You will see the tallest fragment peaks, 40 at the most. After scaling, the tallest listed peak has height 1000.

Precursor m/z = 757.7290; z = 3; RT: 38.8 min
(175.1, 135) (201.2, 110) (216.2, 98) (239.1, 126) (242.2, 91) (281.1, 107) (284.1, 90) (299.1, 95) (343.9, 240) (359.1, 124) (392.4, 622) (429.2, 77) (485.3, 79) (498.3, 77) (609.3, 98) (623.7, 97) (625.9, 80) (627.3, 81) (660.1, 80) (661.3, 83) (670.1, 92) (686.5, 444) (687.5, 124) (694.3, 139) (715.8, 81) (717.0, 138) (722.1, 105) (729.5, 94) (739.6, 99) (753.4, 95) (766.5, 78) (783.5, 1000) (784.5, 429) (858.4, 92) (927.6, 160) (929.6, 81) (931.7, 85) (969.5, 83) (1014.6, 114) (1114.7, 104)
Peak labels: 175.1 -> y1 +R | 216.2 -> y4²⁺ +AGK | 686.5 -> y7 +PAS | 343.9 -> y7²⁺ | 783.5 -> y8 +P | 392.4 -> y8²⁺ | 969.5 -> y10 +SV | 485.3 -> y10²⁺ | 201.2 -> b2 +LS | 766.5 -> y8-NH3 | 687.5 -> y7 M+1 | 784.5 -> y8 M+1
Proposed sequence: LSSQLSEEKWNSVPPASAGKR
P(correct): 90%
Modified residues: none
Error: -0.1 ppm
Intensity explained: 55%
Cleavages seen: 6 of 20
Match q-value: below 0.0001
Neutral mass: 2270.165 Da

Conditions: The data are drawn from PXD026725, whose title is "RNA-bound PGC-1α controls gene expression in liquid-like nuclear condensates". Sampled organism(s): Mus musculus. The study asks how the C-terminal domain of the transcriptional coactivator PGC-1α binds RNA and assembles protein complexes in muscle cells. Recombinant His-tagged PGC-1α CTD was used to pull down interacting proteins from C2C12 myotube nuclear extracts, with or without RNase treatment, against no-bait controls; TMT proteomics was also performed. The sample was digested using trypsin. Expect fragment mass errors of up to 0.5 m/z.